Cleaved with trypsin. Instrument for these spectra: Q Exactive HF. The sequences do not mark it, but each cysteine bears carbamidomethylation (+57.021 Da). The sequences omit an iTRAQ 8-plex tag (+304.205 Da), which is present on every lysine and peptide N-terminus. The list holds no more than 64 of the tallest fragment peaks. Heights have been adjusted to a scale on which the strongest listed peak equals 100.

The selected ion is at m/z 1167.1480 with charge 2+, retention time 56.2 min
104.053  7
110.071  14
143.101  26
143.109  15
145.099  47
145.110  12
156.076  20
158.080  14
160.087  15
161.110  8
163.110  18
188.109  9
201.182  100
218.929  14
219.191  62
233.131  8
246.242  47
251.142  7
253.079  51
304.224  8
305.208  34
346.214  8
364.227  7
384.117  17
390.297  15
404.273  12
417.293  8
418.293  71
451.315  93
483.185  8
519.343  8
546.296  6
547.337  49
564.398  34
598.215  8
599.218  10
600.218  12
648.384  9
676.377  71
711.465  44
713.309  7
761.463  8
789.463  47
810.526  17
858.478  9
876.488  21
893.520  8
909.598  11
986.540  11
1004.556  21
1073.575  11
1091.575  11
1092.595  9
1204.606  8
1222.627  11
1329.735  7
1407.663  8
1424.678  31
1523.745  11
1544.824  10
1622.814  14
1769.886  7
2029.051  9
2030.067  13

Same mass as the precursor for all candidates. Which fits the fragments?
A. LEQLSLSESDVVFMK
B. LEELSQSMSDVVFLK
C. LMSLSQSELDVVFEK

Candidate B, LEELSQSMSDVVFLK.

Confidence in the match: almost certain, 99%
Fragment annotation: 104.053 Imm-M; 305.208 intact tag; 390.297 a1; 418.293 b1; 451.315 y1; 519.343 a2; 547.337 b2; 564.398 y2; 648.384 a3; 676.377 b3; 711.465 y3; 761.463 a4; 789.463 b4; 810.526 y4; 858.478 b5-18; 876.488 b5; 909.598 y5; 986.540 b6-18; 1004.556 b6; 1073.575 b7-18; 1091.575 b7; 1204.606 b8-18; 1222.627 b8; 1329.735 y9; 1407.663 b10-17; 1424.678 b10; 1523.745 b11; 1544.824 y11; 1622.814 b12; 1769.886 b13